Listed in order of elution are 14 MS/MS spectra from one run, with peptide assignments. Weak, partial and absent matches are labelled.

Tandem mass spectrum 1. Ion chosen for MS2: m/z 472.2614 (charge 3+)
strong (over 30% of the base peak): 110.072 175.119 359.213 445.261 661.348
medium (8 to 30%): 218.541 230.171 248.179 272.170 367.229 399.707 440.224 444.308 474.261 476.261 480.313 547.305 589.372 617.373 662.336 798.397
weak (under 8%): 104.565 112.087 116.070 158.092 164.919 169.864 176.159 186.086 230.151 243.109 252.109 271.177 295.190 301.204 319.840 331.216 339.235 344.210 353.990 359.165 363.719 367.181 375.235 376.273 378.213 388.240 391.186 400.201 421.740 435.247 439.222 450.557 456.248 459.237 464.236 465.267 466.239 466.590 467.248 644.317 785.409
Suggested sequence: (tmt)-HLHHNAGIMR
Estimated confidence: 99%
Cleavages seen: 7 of 9 | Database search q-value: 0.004 | From protein: Golgin B1 (Golgb1, G3V6A8) | Measured neutral mass: 1413.762 Da | Order not shown by the fragments: G7-M9
Peaks accounted for:
110.072  immonium H
112.087  immonium R-NH3
158.092  y1-NH3
175.119  y1
186.086  int. NA
230.171  whole tag
243.109  int. NAG
252.109  int. HN
339.235  a1
367.229  b1
391.186  y7-NH3 2+
399.707  y7 2+
459.237  y4-NH3
466.590  p-NH3 3+
476.261  y4
480.313  b2
547.305  y5
589.372  a3
617.373  b3
644.317  y6-NH3
661.348  y6
798.397  y7

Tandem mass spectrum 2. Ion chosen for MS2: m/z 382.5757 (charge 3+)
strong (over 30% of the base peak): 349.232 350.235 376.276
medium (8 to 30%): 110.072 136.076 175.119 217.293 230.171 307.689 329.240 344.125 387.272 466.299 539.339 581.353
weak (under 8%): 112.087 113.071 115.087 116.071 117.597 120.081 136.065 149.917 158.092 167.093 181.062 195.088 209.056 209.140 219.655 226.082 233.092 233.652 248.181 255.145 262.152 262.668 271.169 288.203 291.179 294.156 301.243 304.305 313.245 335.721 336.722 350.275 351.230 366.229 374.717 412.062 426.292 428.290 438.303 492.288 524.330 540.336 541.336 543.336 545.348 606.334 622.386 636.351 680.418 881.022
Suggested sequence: (tmt)-VHVGHVIR
Estimated confidence: 99%
Cleavages seen: 7 of 7 | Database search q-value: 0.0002 | From protein: Solute carrier family 4 member 1 adaptor protein (Slc4a1ap, A0A8I6A1K0) | Measured neutral mass: 1144.705 Da | Order not shown by the fragments: none
Peaks accounted for:
110.072  immonium H
112.087  immonium R-NH3
158.092  y1-NH3
175.119  y1
230.171  whole tag
233.652  b2 2+
262.668  y4 2+
288.203  y2
291.179  y5 2+
294.156  int. HVG
301.243  a1
329.240  b1
387.272  y3
438.303  a2
466.299  b2
524.330  y4
581.353  y5
622.386  b4
680.418  y6

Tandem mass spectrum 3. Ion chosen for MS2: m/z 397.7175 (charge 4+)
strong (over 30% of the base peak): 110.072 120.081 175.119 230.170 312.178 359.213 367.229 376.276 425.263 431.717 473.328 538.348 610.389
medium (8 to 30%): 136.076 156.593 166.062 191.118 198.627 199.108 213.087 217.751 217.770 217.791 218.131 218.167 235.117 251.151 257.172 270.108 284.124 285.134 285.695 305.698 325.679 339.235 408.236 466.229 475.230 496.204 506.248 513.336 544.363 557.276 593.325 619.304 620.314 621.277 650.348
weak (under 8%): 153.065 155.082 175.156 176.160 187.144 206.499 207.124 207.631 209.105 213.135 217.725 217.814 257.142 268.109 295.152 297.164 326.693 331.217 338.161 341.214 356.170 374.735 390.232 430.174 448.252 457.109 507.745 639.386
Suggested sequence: (tmt)-HPEGPDSTILHR
Estimated confidence: 99%
Cleavages seen: 9 of 11 | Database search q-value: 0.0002 | From protein: Formylglycine-generating enzyme (Sumf1, A6IBK9) | Measured neutral mass: 1586.841 Da | Order not shown by the fragments: P2-E3, P5-D6
Peaks accounted for:
110.072  immonium H
155.082  int. GP
156.593  y2 2+
175.119  y1
213.087  int. PD
213.135  y3 2+
230.170  whole tag
251.151  int. LH
270.108  int. GPD
284.124  int. PEG
295.152  y2-NH3
297.164  b3 2+
312.178  y2
325.679  b4 2+
339.235  a1
367.229  b1
408.236  y3-NH3
425.263  y3
431.717  b6 2+
466.229  b7-H2O 2+
475.230  b7 2+
496.204  int. PEGPD
538.348  y4
593.325  b3
639.386  y5
650.348  b4

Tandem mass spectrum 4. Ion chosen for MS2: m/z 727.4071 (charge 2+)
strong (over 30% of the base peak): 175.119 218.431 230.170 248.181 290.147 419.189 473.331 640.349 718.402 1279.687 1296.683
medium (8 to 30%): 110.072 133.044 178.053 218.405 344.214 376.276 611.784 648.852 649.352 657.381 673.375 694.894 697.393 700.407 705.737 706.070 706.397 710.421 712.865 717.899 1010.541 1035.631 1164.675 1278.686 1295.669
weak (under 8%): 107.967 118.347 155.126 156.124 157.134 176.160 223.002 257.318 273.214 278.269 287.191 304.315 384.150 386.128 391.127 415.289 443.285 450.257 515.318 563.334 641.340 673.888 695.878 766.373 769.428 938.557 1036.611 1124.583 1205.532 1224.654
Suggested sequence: (tmt)-GYLK(tmt)DEDR
Estimated confidence: 95%
Cleavages seen: 6 of 7 | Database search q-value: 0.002 | From protein: Long-chain-fatty-acid--CoA ligase 6 (Acsl6, P33124) | Measured neutral mass: 1452.800 Da | Order not shown by the fragments: K4-D5
Peaks accounted for:
175.119  y1
230.170  whole tag
287.191  b1
290.147  y2
419.189  y3
450.257  b2
563.334  b3
640.349  b7 2+
718.402  p-H2O 2+
1035.631  b5
1164.675  b6
1279.687  b7

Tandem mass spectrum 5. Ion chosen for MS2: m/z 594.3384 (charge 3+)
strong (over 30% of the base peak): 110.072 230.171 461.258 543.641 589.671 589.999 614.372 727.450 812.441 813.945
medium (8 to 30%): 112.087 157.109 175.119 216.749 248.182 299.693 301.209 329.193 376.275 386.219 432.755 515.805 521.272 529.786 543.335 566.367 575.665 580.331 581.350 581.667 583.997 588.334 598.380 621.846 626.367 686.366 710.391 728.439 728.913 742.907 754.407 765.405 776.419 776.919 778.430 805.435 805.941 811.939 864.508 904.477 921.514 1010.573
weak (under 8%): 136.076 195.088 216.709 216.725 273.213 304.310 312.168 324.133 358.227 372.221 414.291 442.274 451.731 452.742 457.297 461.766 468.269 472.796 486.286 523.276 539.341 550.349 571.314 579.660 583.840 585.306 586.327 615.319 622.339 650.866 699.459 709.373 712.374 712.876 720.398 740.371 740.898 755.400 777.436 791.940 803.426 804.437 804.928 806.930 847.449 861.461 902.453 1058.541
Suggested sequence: (tmt)-AGQERPSVTSYK(tmt)
Estimated confidence: 90%
Cleavages seen: 8 of 11 | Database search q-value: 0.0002 | From protein: Anaphase promoting complex subunit 7 (Anapc7, D3ZIT4) | Measured neutral mass: 1779.993 Da | Order not shown by the fragments: P6-T9
Peaks accounted for:
112.087  immonium R-NH3
136.076  immonium Y
230.171  whole tag
273.213  a1
301.209  b1
358.227  b2
376.275  y1
386.219  b5 2+
468.269  b3-H2O
486.286  b3
539.341  y2
583.840  y8 2+
588.334  p-H2O 3+
615.319  b4
621.846  b10 2+
626.367  y3
710.391  y4-NH3
740.898  y11 2+
754.407  b5-NH3
1010.573  y7

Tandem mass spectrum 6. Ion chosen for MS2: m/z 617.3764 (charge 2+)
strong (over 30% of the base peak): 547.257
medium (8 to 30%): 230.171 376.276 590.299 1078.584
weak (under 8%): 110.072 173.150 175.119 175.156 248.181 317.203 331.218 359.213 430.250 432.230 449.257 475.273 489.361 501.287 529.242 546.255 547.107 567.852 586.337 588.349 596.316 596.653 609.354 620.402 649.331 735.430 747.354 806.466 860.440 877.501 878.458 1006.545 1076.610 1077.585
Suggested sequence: (tmt)-SDVVLDK(tmt)
Estimated confidence: 60%
Not ruled out: (tmt)-EAEVSLK(tmt) (15%)
Measured neutral mass: 1232.738 Da
Peaks accounted for (first sequence):
230.171  whole tag
317.203  b1
376.276  y1
432.230  b2
Looks chimeric with: (tmt)-EAADMLK(tmt), charge 2, m/z 618.36; its peaks: b2 430.250, y2 489.361, b3 501.287, y3 620.402, y4 735.430, b5 747.354, y5 806.466, b6 860.440, y6 877.501

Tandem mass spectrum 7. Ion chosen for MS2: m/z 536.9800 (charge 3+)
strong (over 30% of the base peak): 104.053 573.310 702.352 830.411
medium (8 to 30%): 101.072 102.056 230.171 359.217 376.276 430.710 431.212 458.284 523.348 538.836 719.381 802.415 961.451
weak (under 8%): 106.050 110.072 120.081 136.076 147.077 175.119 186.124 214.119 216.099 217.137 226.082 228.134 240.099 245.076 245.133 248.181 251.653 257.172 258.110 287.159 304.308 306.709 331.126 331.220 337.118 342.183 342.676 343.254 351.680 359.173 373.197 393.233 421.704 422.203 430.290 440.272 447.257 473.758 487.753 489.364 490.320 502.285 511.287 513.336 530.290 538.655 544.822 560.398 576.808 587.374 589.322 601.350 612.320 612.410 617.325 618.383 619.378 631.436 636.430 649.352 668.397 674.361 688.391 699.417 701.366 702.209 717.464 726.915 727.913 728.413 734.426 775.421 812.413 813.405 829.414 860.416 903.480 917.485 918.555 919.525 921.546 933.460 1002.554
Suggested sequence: (tmt)-YHSQDLLFK(tmt)
Estimated confidence: 90%
Cleavages seen: 8 of 8 | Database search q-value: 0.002 | From protein: Melanotransferrin (Meltf, A6IRV3) | Measured neutral mass: 1607.918 Da | Order not shown by the fragments: none
Peaks accounted for:
101.072  immonium Q
110.072  immonium H
120.081  immonium F
136.076  immonium Y
230.171  whole tag
373.197  b4 2+
376.276  y1
393.233  b1
421.704  b5-H2O 2+
422.203  b5-NH3 2+
430.710  b5 2+
523.348  y2
530.290  b2
589.322  a3
617.325  b3
636.430  y3
860.416  b5

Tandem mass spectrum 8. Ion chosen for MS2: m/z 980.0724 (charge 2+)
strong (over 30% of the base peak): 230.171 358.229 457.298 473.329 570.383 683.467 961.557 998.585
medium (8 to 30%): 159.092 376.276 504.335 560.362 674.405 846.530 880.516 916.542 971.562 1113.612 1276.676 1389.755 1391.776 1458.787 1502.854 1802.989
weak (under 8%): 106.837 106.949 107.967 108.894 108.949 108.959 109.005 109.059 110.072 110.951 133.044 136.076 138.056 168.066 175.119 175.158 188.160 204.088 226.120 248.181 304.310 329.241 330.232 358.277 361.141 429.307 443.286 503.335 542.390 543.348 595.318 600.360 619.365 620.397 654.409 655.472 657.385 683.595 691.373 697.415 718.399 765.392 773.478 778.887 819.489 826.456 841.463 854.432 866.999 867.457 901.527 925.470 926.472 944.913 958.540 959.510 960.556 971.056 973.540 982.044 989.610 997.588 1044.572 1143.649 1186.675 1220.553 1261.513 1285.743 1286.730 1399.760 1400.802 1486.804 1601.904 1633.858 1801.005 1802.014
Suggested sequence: (tmt)-QVLLYDPQVNSPK(tmt)
Estimated confidence: 99%
Cleavages seen: 12 of 12 | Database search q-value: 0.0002 | From protein: Cullin-5 (Cul5, Q9JJ31) | Measured neutral mass: 1958.130 Da | Order not shown by the fragments: none
Peaks accounted for:
136.076  immonium Y
226.120  int. PQ
230.171  whole tag
330.232  a1
358.229  b1
376.276  y1
429.307  a2
457.298  b2
473.329  y2
542.390  a3
560.362  y3
570.383  b3
655.472  a4
657.385  y4-NH3
674.405  y4
683.467  b4
773.478  y5
846.530  b5
901.527  y6
961.557  b6
971.562  p-NH3 2+
998.585  y7
1113.612  y8
1186.675  b8
1276.676  y9
1285.743  b9
1389.755  y10
1486.804  b11
1502.854  y11
1601.904  y12

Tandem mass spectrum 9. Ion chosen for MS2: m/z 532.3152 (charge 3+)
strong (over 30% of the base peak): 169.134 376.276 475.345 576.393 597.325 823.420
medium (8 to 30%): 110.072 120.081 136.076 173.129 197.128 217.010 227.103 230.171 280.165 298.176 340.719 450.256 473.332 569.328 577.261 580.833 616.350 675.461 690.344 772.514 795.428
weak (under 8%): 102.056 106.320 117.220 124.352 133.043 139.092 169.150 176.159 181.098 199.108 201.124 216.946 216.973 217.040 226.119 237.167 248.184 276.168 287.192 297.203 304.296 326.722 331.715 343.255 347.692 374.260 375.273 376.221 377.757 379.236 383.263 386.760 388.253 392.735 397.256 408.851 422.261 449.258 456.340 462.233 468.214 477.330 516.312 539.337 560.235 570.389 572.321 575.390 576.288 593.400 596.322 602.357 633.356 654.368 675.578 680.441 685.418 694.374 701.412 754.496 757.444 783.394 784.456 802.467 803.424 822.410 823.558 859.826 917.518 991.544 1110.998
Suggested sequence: (tmt)-GYFPEPVTVK(tmt)
Estimated confidence: 99%
Cleavages seen: 9 of 9 | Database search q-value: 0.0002 | From protein: Ig gamma-2C chain C region (P20762) | Measured neutral mass: 1593.924 Da | Order not shown by the fragments: none
Peaks accounted for:
102.056  immonium E
120.081  immonium F
136.076  immonium Y
169.134  int. PV-CO
173.129  int. VT-CO
197.128  int. PV
199.108  int. PE-CO
201.124  int. VT
227.103  int. PE
230.171  whole tag
280.165  int. PVT-H2O
287.192  b1
298.176  int. PVT
376.276  y1
377.757  y5-H2O 2+
386.760  y5 2+
422.261  a2
450.256  b2
475.345  y2
569.328  a3
576.393  y3
597.325  b3
675.461  y4
694.374  b4
754.496  y5-H2O
772.514  y5
795.428  a5
823.420  b5

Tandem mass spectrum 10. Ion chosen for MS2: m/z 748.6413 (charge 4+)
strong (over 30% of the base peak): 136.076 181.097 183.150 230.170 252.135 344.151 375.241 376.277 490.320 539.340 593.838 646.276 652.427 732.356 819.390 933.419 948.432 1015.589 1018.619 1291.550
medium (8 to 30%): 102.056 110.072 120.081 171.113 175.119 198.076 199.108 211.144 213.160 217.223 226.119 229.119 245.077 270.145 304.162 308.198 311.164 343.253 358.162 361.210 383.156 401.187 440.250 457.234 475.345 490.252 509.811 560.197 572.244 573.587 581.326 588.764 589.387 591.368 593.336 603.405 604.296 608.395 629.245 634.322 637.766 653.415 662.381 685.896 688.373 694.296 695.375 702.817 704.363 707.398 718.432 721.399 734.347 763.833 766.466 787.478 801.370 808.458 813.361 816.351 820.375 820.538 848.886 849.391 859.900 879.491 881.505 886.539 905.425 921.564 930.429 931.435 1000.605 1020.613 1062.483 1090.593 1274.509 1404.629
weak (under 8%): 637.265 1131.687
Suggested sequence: (tmt)-MENQSENNDIDEVIIPTAPLYK(tmt)
Estimated confidence: 99%
Cleavages seen: 16 of 21 | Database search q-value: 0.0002 | From protein: Tumor susceptibility gene 101 protein (Tsg101, Q6IRE4) | Measured neutral mass: 2990.536 Da | Order not shown by the fragments: N8-D9, D11-I14, T17-A18
Peaks accounted for:
102.056  immonium E
136.076  immonium Y
230.170  whole tag
252.135  int. PTA-H2O
270.145  int. PTA
358.162  int. IDE
361.210  b1
375.241  y4 2+
376.277  y1
457.234  int. IDEV
490.252  b2
509.811  y7 2+
539.340  y2
604.296  b3
652.427  y3
704.363  a4
732.356  b4
801.370  b5-H2O
819.390  b5
921.564  y6
930.429  b6-H2O
931.435  b6-H2O M+1
948.432  b6
1000.605  y7-H2O
1018.619  y7
1062.483  b7
1131.687  y8
1274.509  b9-NH3
1291.550  b9
1404.629  b10

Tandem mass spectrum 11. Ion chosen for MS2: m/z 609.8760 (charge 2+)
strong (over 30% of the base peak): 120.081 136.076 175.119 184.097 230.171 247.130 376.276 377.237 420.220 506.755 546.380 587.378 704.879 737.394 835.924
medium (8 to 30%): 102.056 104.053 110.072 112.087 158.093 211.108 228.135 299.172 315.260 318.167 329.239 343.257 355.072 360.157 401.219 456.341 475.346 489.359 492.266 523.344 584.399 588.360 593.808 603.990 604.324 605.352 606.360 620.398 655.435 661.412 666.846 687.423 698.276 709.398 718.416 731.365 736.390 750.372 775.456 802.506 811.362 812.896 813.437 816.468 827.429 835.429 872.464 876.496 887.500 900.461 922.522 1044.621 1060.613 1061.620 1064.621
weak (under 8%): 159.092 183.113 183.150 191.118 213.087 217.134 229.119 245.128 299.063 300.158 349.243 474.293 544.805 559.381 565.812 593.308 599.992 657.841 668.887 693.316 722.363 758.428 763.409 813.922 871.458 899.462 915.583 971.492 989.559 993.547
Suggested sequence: (tmt)-LLQAFLER
Estimated confidence: 90%
Cleavages seen: 7 of 7 | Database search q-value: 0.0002 | From protein: Exportin-2 (Cse1l, A0ABK0L107) | Measured neutral mass: 1217.737 Da | Order not shown by the fragments: none
Peaks accounted for:
102.056  immonium E
112.087  immonium R-NH3
120.081  immonium F
158.093  y1-NH3
175.119  y1
230.171  whole tag
315.260  a1
343.257  b1
456.341  b2
584.399  b3
655.435  b4
763.409  y6
802.506  b5
876.496  y7
915.583  b6
1044.621  b7

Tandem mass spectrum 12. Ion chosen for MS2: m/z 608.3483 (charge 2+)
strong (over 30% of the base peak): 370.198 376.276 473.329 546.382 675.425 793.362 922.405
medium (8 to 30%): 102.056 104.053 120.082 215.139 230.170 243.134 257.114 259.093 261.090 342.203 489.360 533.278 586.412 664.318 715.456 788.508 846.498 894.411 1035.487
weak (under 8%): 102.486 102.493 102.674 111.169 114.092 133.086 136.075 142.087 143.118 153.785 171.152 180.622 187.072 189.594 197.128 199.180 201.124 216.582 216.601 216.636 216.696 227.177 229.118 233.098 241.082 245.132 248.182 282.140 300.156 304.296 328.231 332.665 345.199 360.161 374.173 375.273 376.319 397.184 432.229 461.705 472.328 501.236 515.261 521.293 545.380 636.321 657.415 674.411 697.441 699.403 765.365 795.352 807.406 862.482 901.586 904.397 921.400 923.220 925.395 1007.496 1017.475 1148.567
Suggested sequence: (ac)-VDIMELPK(tmt)
Estimated confidence: 99%
Cleavages seen: 7 of 7 | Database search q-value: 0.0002 | From protein: Replication protein A 14 kDa subunit (Rpa3, A6IDX0) | Measured neutral mass: 1214.682 Da | Order not shown by the fragments: none
Peaks accounted for:
102.056  immonium E
104.053  immonium M
114.092  a1
142.087  b1
229.118  a2
230.170  whole tag
257.114  b2
342.203  a3
360.161  int. DIM
370.198  b3
374.173  int. IME
376.276  y1
473.329  y2
501.236  b4
586.412  y3
697.441  y4-H2O
715.456  y4
846.498  y5
Looks chimeric with: (tmt)-DSTMEEILEGLK(tmt), charge 3, m/z 608.34; its peaks: b2 432.229, y2 489.360, b3 533.278, y3 546.382, b4 664.318, y4 675.425, y5 788.508, b5 793.362, b6 922.405, b7 1035.487, b8 1148.567

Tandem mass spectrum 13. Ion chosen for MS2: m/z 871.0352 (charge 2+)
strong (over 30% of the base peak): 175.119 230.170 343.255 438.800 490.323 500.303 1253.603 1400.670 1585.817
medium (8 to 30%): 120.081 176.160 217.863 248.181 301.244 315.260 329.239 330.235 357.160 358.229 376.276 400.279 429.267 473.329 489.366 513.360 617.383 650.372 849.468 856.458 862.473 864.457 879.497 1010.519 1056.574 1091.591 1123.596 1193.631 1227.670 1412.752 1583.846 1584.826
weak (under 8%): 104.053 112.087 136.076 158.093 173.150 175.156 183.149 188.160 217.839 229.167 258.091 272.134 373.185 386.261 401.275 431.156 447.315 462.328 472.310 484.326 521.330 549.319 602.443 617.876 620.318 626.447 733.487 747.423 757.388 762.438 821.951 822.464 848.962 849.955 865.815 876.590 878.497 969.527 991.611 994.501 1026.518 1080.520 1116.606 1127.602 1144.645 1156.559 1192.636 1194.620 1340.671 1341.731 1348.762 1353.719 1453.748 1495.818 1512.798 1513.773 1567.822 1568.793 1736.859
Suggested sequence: (tmt)-VALLNEQFLPLVR
Estimated confidence: 90%
Cleavages seen: 7 of 12 | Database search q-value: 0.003 | From protein: HEAT repeat-containing protein 1 (Heatr1, M0R3U0) | Measured neutral mass: 1740.056 Da | Order not shown by the fragments: N5-F8, P10-V12
Peaks accounted for:
112.087  immonium R-NH3
120.081  immonium F
158.093  y1-NH3
175.119  y1
230.170  whole tag
301.244  a1
329.239  b1
400.279  b2
484.326  y4
513.360  b3
626.447  b4
1144.645  b8
Looks chimeric with: (tmt)-IFPYEMLMVTNR, charge 2, m/z 871.97; its peaks: b2 490.323, y5 620.318, b6 1010.519, y10 1253.603, b9 1353.719, y11 1400.670

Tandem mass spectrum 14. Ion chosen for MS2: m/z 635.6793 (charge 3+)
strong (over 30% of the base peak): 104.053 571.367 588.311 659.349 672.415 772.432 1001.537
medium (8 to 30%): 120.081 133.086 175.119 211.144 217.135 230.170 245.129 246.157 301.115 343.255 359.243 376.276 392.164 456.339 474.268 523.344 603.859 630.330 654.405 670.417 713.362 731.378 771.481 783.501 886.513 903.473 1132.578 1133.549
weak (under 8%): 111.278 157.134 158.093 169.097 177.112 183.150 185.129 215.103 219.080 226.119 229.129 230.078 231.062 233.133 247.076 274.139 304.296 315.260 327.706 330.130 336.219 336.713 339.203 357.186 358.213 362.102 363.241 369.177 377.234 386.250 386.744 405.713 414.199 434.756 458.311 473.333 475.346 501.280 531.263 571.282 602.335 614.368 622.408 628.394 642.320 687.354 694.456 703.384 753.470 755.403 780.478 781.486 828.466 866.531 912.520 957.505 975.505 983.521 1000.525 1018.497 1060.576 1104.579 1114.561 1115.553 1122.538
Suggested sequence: (tmt)-EDGVTPFM(ox)IFFK(tmt)
Estimated confidence: 95%
Cleavages seen: 8 of 11 | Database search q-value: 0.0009 | Measured neutral mass: 1904.016 Da | Order not shown by the fragments: E1-G3, P6-F7
Peaks accounted for:
104.053  immonium M
120.081  immonium F
230.170  whole tag
376.276  y1
392.164  int. PFM(ox)
523.344  y2
531.263  b3
602.335  a4
630.330  b4
670.417  y3
703.384  a5
713.362  b5-H2O
731.378  b5
783.501  y4
866.531  y5-CH4SO
957.505  b7-H2O
975.505  b7
1060.576  y6-NH3
1122.538  b8
Looks chimeric with: (tmt)-LLDTVDDMLANDIAR, charge 3, m/z 635.34; its peaks: y1 175.119, y2 246.157, y3 359.243, b2 456.339, y4 474.268, b3 571.367, y5 588.311, y6 659.349, b4 672.415, b5 771.481, y7 772.432, b6 886.513, y8 903.473, b7 1001.537, y9 1018.497, b8 1132.578

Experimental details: Derived from Rattus norvegicus. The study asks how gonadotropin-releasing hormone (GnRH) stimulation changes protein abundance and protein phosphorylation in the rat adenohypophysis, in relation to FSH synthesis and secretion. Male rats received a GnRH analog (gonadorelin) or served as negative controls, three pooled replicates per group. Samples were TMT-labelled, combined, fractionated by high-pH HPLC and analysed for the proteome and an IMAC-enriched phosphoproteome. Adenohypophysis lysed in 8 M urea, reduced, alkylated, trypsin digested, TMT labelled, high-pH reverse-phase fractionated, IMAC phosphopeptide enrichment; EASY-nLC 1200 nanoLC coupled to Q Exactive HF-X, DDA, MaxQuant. Experimental condition: material: adenohypophysis; multiplexed conditions: negative control and GnRH (gonadorelin) treated. Proteins were digested with trypsin. Peptides were fragmented with HCD.